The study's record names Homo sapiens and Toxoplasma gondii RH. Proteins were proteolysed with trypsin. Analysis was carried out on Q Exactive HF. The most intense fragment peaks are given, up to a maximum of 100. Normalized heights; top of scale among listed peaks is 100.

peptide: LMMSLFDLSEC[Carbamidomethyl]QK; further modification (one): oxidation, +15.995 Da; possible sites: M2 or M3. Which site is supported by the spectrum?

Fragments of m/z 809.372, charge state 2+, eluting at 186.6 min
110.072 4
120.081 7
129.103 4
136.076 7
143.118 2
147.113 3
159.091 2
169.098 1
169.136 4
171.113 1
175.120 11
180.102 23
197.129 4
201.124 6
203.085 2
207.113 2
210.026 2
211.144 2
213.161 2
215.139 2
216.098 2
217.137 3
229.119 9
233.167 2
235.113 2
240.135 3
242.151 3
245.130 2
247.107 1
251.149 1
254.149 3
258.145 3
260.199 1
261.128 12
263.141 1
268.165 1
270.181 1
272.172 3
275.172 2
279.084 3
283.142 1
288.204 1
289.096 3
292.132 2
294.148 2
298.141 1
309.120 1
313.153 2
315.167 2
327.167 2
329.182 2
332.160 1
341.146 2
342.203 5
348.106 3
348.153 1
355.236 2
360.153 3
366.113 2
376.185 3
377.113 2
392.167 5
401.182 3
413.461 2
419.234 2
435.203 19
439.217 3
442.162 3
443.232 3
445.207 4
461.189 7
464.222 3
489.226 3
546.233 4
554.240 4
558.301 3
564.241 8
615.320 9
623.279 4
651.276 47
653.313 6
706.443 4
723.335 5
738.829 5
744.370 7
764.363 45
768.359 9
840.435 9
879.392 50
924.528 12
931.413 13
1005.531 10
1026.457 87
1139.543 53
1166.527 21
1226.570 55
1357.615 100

LM[Oxidation]MSLFDLSEC[Carbamidomethyl]QK, modified at M2. The modification must be on M2, not on M3, to fit b2 at 261.128 and y11 at 1357.615.

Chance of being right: 99%
Assignments: 120.081: imm F, 129.103: y1-H2O, 147.113: y1, 197.129: b2-CH4SO, 201.124: int. SL, 229.119: int. DL, 258.145: y2-NH3, 261.128: b2, 275.172: y2, 279.084: int. M[Oxidation]M, 289.096: int. C[Carbamidomethyl]Q, 348.106: int. M[Oxidation]MS-H2O, 366.113: int. M[Oxidation]MS, 376.185: int. LFD, 377.113: int. SEC[Carbamidomethyl], 392.167: b3, 435.203: y3, 461.189: b4-H2O, 546.233: y4-H2O, 564.241: y4, 651.276: y5, 764.363: y6, 879.392: y7, 1026.457: y8, 1139.543: y9, 1226.570: y10, 1357.615: y11